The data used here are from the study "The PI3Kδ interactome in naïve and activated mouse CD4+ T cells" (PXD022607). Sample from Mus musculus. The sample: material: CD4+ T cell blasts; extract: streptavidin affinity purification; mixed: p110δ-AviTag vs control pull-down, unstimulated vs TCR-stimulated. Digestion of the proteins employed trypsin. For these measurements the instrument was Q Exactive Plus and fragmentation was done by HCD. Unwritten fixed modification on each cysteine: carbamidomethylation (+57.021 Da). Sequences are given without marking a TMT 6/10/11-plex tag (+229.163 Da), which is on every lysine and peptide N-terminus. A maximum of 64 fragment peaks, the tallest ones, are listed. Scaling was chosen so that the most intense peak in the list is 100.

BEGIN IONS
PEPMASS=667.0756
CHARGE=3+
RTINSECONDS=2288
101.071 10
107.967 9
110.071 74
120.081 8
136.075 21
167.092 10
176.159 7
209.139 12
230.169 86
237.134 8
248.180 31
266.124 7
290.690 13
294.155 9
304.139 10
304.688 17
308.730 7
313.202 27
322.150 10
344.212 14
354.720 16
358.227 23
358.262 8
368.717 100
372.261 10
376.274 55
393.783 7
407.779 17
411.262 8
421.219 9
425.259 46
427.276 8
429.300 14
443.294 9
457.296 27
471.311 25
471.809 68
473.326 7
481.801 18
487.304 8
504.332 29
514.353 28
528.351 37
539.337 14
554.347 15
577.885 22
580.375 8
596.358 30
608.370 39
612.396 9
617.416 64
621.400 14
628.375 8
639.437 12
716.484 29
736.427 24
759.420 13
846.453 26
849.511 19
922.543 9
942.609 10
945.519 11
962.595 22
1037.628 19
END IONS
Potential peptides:
  QLHQLLPSHVLQK (0.99)
PTMs: only the fixed ones
Calculated monoisotopic mass: 1998.2144 Da
Explained intensity: 57%
Protein: Poly(A) polymerase alpha (Papola, Q61183)
Residues: 492-504
Order not fixed by the main ion series: P7-S8
Peak annotations: {"immonium Q": 101.071, "immonium H": 110.071, "int. HV-CO": 209.139, "intact tag": 230.169, "int. HV": 237.134, "int. HQ": 266.124, "int. PSH-H2O": 304.139, "b3++": 304.688, "int. PSH": 322.150, "b1": 358.227, "y1-H2O": 358.262, "b4++": 368.717, "y1": 376.274, "int. LLPS": 411.262, "int. PSHV": 421.219, "b5++": 425.259, "y5++": 427.276, "b2": 471.311, "b6++": 481.801, "y2-NH3": 487.304, "y2": 504.332, "a3": 580.375, "b3": 608.370, "y3": 617.416, "y4": 716.484, "b4": 736.427, "b5": 849.511, "b6": 962.595, "y7": 1037.628}